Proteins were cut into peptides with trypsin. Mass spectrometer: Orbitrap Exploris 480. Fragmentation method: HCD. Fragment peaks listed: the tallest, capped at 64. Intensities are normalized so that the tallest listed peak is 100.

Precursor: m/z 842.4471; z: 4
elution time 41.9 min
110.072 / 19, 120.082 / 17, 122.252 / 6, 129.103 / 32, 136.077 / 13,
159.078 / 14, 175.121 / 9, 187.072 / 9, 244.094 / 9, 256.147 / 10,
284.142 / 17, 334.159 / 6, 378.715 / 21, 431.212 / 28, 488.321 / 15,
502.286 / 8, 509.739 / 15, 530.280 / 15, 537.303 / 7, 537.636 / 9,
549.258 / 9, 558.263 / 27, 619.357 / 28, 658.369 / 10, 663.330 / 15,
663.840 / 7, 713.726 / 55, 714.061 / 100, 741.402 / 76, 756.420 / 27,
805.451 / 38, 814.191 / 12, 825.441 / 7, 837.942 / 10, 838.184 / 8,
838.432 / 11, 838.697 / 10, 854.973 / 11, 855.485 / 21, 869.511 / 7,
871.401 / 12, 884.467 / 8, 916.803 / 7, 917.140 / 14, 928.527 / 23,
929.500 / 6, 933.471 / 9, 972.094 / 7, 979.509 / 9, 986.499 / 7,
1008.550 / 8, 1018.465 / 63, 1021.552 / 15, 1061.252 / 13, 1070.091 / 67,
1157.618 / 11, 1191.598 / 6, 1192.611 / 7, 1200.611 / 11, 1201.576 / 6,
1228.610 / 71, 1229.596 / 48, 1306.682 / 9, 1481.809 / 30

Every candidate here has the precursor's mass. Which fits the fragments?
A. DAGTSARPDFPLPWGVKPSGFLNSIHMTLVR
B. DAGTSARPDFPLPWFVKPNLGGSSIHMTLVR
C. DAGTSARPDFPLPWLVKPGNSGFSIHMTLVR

B, sequence DAGTSARPDFPLPWFVKPNLGGSSIHMTLVR. b and y ions matched to peaks: 19 for A, 25 for B and 19 for C.

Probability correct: 0.99
Peak annotations: [(714.061, "y19^3+ isotope"), (741.402, "y14^2+"), (1228.610, "b12"), (1070.091, "y19^2+"), (1018.465, "b10"), (713.726, "y19^3+"), (805.451, "y15^2+"), (1481.809, "y14"), (619.357, "y5"), (431.212, "int PWF"), (756.420, "y6"), (558.263, "b11^2+"), (928.527, "y17^2+"), (378.715, "y6^2+"), (110.072, "imm(H)"), (120.082, "imm(F)"), (284.142, "int PW"), (1021.552, "y18^2+"), (663.330, "b13^2+"), (509.739, "b10^2+"), (488.321, "y4"), (530.280, "int PWFV"), (917.140, "b26^3+ isotope"), (159.078, "a2"), (871.401, "b9"), (1200.611, "a12"), (838.432, "parent-17^4+ isotope"), (854.973, "y16^2+"), (1157.618, "y11"), (837.942, "parent-18^4+"), (256.147, "int PW-28"), (244.094, "b3"), (549.258, "b11-18^2+"), (187.072, "b2"), (175.121, "y1"), (537.636, "y15^3+ isotope"), (838.184, "parent-17^4+"), (916.803, "b26^3+"), (537.303, "y15^3+"), (869.511, "y7"), (334.159, "int WF")]